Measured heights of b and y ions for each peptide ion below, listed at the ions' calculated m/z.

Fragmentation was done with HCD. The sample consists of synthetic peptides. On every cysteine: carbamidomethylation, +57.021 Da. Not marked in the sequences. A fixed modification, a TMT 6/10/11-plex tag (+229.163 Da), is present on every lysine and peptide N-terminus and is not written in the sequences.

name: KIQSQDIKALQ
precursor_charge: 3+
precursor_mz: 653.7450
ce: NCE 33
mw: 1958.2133
peak_mz: [147.076,260.160,294.218,350.760,414.789,458.305,522.334,579.848,587.428,636.390,688.456,700.512,801.540,815.019,850.537,907.079,916.567,1044.625,1131.657,1158.688,1259.716]
I: [20,8,12,20,46,18,20,100,6,22,22,4,28,16,14,10,14,4,8,4,4]
ann: ["y1","y2","b1²⁺","b2²⁺","b3²⁺","b4²⁺","b5²⁺","b6²⁺","b1","b7²⁺","y4","b2","y5","b8²⁺","b9²⁺","b10²⁺","y6","y7","y8","b6","y9"]

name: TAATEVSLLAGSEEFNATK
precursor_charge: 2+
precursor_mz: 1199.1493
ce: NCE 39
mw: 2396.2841
peak_mz: [331.218,376.276,402.255,473.292,477.323,548.361,574.340,662.403,703.382,802.451,809.472,889.483,938.514,1002.567,1067.557,1115.651,1154.589,1186.688,1211.611,1243.710,1282.648,1395.732,1508.816,1595.848]
I: [33,63,43,54,40,27,32,30,100,51,21,62,13,27,8,28,8,13,23,5,25,15,4,6]
ann: ["b1","y1","b2","b3","y2","y3","b4","y4","b5","b6","y5","b7","y6","b8","y7","b9","y8","b10","y9","b11","y10","y11","y12","y13"]

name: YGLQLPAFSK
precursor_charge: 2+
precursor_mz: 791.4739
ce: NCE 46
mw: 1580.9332
peak_mz: [376.276,393.234,450.255,463.308,563.339,610.376,681.413,691.398,778.466,804.482,891.550,901.534,972.572]
I: [25,49,100,29,75,16,9,67,27,9,3,1,1]
ann: ["y1","b1","b2","y2","b3","y3","y4","b4","y5","b5","y6","b6","b7"]

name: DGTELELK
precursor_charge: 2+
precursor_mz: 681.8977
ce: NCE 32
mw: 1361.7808
peak_mz: [345.197,376.276,402.219,489.360,503.266,618.402,632.309,731.486,745.393,860.529,874.436,961.577,987.520,1018.598]
I: [69,91,18,81,30,43,84,51,53,21,100,15,45,57]
ann: ["b1","y1","b2","y2","b3","y3","b4","y4","b5","y5","b6","y6","b7","y7"]

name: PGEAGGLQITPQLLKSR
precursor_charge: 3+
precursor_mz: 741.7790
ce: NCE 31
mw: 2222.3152
peak_mz: [175.119,513.287,535.848,584.324,586.372,641.346,642.914,698.367,706.943,732.493,811.451,820.506,856.025,920.546,939.510,949.057,981.593,1025.109,1052.594,1070.688,1153.641,1171.736,1284.820]
I: [12,19,56,12,25,6,6,44,6,6,31,12,38,6,69,12,6,25,19,100,38,38,12]
ann: ["y1","b3","y7²⁺","b4","y8²⁺","b5","y9²⁺","b6","y10²⁺","y4","b7","y13²⁺","y14²⁺","y15²⁺","b8","y16²⁺","b15²⁺","b16²⁺","b9","y7","b10","y8","y9"]

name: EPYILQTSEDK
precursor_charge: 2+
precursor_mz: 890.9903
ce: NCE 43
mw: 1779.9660
peak_mz: [359.213,376.276,456.266,491.303,619.329,620.345,707.377,732.413,808.425,845.497,936.484,973.556,1049.568,1162.652,1405.705,1422.768]
I: [100,70,24,14,39,18,14,20,15,7,6,3,6,3,1,2]
ann: ["b1","y1","b2","y2","b3","y3","y4","b4","y5","b5","y6","b6","y7","y8","b10","y10"]

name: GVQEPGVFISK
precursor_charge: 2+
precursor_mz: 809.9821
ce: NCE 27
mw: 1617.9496
peak_mz: [287.192,376.276,386.260,463.308,514.319,576.392,643.361,723.460,740.414,797.435,822.529,896.504,976.603,1043.572,1105.646,1156.656,1233.704,1243.688,1332.772]
I: [9,16,29,32,26,11,100,25,4,6,5,16,77,9,10,11,10,5,2]
ann: ["b1","y1","b2","y2","b3","y3","b4","y4","b5","b6","y5","b7","y7","b8","y8","b9","y9","b10","y10"]

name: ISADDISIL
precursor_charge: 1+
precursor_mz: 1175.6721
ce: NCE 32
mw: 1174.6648
peak_mz: [343.254,430.286,501.323,616.350,731.377,844.461,931.493,1044.578]
I: [24,13,9,31,100,29,37,14]
ann: ["b1","b2","b3","b4","b5","b6","b7","b8"]

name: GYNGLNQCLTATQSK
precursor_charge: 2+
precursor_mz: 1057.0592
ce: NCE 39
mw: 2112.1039
peak_mz: [287.192,376.276,450.255,463.308,564.298,591.366,621.319,692.414,734.403,763.451,848.446,864.499,976.505,977.583,1136.536,1137.614,1249.620,1379.715]
I: [57,89,34,52,69,49,100,52,49,63,44,46,24,26,32,24,22,19]
ann: ["b1","y1","b2","y2","b3","y3","b4","y4","b5","y5","b6","y6","b7","y7","b8","y8","b9","y10"]

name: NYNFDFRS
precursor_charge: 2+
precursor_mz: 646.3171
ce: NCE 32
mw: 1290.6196
peak_mz: [262.151,344.213,409.219,507.276,593.796,621.319,671.315,768.388,785.358,883.415,948.421,1030.483]
I: [3,10,94,7,6,13,2,7,3,100,4,4]
ann: ["y2","b1","y3","b2","b7²⁺","b3","y5","b4","y6","b5","y7","b6"]

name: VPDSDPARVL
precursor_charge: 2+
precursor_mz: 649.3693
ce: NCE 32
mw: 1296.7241
peak_mz: [231.170,329.239,534.288,541.318,555.361,583.822,628.350,743.377,757.420,872.447,911.467,969.500]
I: [2,39,6,14,100,1,1,69,14,1,1,30]
ann: ["y2","b1","b8²⁺","b3","y5","b9²⁺","b4","b5","y7","y8","b7","y9"]